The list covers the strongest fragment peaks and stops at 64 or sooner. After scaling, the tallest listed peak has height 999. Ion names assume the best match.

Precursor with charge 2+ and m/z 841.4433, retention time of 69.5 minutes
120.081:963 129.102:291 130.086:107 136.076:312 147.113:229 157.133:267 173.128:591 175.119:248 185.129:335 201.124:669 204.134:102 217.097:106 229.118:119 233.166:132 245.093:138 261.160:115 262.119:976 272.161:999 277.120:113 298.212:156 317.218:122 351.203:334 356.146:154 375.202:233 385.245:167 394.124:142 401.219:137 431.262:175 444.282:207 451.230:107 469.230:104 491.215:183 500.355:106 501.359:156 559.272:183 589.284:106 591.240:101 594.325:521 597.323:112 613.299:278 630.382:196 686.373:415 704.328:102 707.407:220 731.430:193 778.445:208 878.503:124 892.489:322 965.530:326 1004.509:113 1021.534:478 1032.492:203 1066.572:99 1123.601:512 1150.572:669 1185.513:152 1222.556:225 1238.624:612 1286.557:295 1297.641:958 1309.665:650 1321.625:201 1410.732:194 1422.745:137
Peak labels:
y1 147.113
y3 317.218
y4 431.262
y5 594.325
y6 707.407
y7 778.445
y8 892.489
y9 1021.534
y10 1150.572
y11 1297.641
y12 1410.732
b2 201.124
b3 272.161
b4 385.245
y1-18 129.102
y1-17 130.086
y9-17 1004.509
a2 173.128
IA-28 internal 157.133
IA internal 185.129
LF-28 internal 233.166
LF internal 261.160
FE internal 277.120
IAL internal 298.212
immonium F 120.081
immonium Y 136.076
Leading candidate: SIALFEENAIYNGLK, 0.99
Modifications: none | Molecular formula: C77H120N18O24 | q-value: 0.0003 | Neutral mass: 1680.872 Da

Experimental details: Digestion protease: trypsin. Data were collected on Orbitrap Exploris 480.